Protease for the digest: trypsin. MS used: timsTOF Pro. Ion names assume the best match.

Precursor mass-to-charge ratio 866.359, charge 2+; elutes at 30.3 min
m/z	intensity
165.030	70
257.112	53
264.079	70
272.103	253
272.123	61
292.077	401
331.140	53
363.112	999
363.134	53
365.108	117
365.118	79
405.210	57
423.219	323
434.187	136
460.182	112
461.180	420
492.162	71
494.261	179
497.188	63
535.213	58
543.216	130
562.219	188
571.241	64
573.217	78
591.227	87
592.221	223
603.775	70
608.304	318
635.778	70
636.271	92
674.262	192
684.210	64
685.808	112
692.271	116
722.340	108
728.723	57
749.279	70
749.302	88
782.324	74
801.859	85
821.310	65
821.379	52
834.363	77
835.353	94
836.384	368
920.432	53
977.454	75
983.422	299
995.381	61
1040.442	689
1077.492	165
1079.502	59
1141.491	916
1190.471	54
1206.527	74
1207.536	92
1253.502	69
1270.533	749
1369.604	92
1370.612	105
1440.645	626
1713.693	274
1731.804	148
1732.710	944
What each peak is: 264.079 = a2, 292.077 = b2, 331.140 = C[Carbamidomethyl]AV internal, 363.112 = b3, 405.210 = y3-H2O, 423.219 = y3, 460.182 = C[Carbamidomethyl]AVE internal, 494.261 = y4, 571.241 = y10++, 573.217 = b5-H2O, 591.227 = b5, 603.775 = y11-CH4SO++, 608.304 = y5, 635.778 = y11++, 674.262 = b6-H2O, 692.271 = b6, 722.340 = y6, 749.302 = b7, 834.363 = precursor-CH4SO++, 836.384 = y7, 983.422 = y8, 1040.442 = y9, 1077.492 = y10-CH4SO, 1141.491 = y10, 1206.527 = y11-CH4SO, 1207.536 = y11-CH4SO iso1, 1253.502 = y11-NH3, 1270.533 = y11, 1369.604 = y12, 1370.612 = y12 iso1, 1440.645 = y13
Candidates, best first:
1) MC[Carbamidomethyl]AVETGM[Oxidation]NNNAFEK (99%)
Chemical formula: C69H110N20O26S3
Share of listed intensity explained: 64%
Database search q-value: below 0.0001
Order not shown by the fragments: M1-C2, F13-K15